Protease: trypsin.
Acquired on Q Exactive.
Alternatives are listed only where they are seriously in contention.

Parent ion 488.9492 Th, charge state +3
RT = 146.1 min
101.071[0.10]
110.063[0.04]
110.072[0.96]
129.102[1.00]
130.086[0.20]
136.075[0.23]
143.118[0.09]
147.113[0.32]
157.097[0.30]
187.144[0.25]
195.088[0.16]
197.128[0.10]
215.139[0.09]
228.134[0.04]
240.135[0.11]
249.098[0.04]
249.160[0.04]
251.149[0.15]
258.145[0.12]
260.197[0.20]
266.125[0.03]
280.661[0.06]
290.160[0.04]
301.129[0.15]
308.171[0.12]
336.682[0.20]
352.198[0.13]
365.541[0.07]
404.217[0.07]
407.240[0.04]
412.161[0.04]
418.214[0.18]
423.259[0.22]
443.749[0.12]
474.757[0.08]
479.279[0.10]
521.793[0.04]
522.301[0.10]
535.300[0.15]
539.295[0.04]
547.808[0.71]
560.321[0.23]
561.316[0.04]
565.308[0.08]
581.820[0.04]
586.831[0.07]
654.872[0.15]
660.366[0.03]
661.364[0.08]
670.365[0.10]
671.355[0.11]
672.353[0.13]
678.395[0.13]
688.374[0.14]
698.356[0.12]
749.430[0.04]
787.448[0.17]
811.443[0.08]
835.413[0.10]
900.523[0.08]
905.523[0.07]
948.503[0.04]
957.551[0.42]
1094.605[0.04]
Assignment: [+43.0058]-LTLHGLVQHYIK
Conf.: fairly high
Modified residues: carbamylation on the N-terminus; Theoretical neutral mass: 1463.8249 Da; Intensity explained: 79%; Backbone bonds with an ion: 11 of 11; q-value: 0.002; Order not fixed by the main ion series: none
Annotated peaks:
  101.07 immonium Q
  110.07 immonium H
  129.10 a(1)+
  130.09 y(1)-NH3+
  136.08 immonium Y
  147.11 y(1)+
  157.10 b(1)+
  187.14 internal TL-CO
  195.09 internal HG
  197.13 internal TL-H2O
  215.14 internal TL
  228.13 internal VQ
  240.14 b(2)-H2O+
  251.15 internal LH
  258.15 b(2)+
  260.20 y(2)+
  266.13 internal QH
  280.66 y(4)++
  301.13 internal HY
  308.17 internal LHG
  352.20 internal TLH
  365.54 y(9)+++
  407.24 internal HGLV
  423.26 y(3)+
  479.28 y(8)++
  521.79 b(9)++
  539.30 y(9)-NH3++
  547.81 y(9)++
  560.32 y(4)+
  565.31 b(5)+
  654.87 y(11)++
  671.36 y(5)-NH3+
  678.40 b(6)+
  688.37 y(5)+
  787.45 y(6)+
  900.52 y(7)+
  905.52 b(8)+
  957.55 y(8)+
  1094.61 y(9)+